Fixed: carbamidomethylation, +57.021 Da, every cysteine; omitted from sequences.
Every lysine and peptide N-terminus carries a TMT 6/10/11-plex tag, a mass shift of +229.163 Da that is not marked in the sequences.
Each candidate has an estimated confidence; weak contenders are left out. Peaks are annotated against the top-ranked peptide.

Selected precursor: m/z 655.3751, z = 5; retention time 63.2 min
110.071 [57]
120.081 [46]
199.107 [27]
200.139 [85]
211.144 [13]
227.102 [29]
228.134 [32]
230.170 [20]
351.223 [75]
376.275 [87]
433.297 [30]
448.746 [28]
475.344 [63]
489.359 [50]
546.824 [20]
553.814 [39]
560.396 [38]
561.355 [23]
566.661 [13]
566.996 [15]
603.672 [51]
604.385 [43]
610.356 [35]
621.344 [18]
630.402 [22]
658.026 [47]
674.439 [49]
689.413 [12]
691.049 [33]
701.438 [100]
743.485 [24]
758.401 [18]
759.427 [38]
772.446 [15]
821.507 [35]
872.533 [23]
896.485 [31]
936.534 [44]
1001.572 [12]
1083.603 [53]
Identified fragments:
mz,ion
701.438,y_4
376.275,y_1
200.139,VQ-CO internal
351.223,y_4^2+
475.344,y_2
110.071,H immonium
603.672,b_14^3+
658.026,b_15^3+
604.385,y_3
553.814,b_8^2+
759.427,b_5
610.356,b_9^2+
691.049,b_16^3+
228.134,VQ internal
896.485,b_6
227.102,PE internal
448.746,b_6^2+
199.107,PE-CO internal
230.170,cleaved tag
772.446,b_12^2+
211.144,PL internal
Assignment: MIGLDHPLIPVQHQYVVTSTIPEVK, 99%
PTMs: only the fixed ones
Chemical formula: C145[13C]8H248N34[15N]2O40S
Precursor error: -0.5 ppm
Backbone bonds with an ion: 12 of 24
From protein: Dimethylglycine dehydrogenase, mitochondrial (Dmgdh, Q9DBT9)
Position in protein: 251-275
Taxon: Mus musculus
Stretches of unproven order: M1-D5, P7-L8, P10-Q12, H13-Q14, V17-I21
Likely also present: ISSLLEEQFQQGK, charge 3, m/z 655.71; its peaks: y_2 433.297, y_3 561.355, b_4 630.402, y_4 689.413, b_5 743.485, b_6 872.533, b_7 1001.572

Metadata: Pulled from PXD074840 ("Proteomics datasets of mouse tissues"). The sample material stems from Mus musculus. Experimental condition: strain: C57BL/6N; sex: male and female mixed in TMT set. Cleavage enzyme: trypsin. The fragmentation method was HCD, and the measurements were made on Orbitrap Exploris 240.